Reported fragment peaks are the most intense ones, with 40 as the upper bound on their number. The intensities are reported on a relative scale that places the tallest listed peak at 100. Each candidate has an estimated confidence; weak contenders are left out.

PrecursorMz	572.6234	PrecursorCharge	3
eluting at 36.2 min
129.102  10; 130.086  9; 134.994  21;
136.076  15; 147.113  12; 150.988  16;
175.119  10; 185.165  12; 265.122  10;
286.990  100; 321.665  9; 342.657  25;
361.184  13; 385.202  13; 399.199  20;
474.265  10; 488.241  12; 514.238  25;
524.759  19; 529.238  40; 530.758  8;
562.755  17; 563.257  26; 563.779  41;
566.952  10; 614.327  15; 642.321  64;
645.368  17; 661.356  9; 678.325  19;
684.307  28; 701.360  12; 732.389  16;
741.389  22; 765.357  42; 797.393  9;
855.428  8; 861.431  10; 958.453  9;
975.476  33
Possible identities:
  RDEQLVNEADKAAEK, probability 99%
Modified residues: none
Calculated monoisotopic mass: 1714.8486 Da
Error: -0.1 ppm
Cleavages seen: 7 of 14
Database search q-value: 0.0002
Protein: Acetyl-CoA carboxylase (WBGene00095227, A0A2A6CU41)
Observed mass: 1714.848 Da
Order not fixed by the main ion series: R1-Q4, D10-E14
Labelled peaks: b5 = 642.32 | b4 = 529.24 | y9 = 975.48 | b6 = 741.39 | y7 = 732.39 | a5 = 614.33 | y1 = 147.11 | y9^2+ = 488.24 | prec-NH3^3+ = 566.95 | y8 = 861.43 | y1-H2O = 129.10 | b4^2+ = 265.12 | y1-NH3 = 130.09 | b5^2+ = 321.67 | y9-NH3 = 958.45 | y6 = 661.36 | b7 = 855.43

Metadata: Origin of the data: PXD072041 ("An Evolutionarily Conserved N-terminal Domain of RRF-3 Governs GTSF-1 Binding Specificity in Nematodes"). Species in the dataset: Caenorhabditis briggsae and Pristionchus pacificus. Experimental condition: material: whole animals (gravid adults); genotype: wild type; treatment: IgG control (rabbit IgG); time: adult; extract: immunoprecipitation. Proteins were digested with trypsin. The mass spectrometer used was Q Exactive Plus, with HCD as the fragmentation method.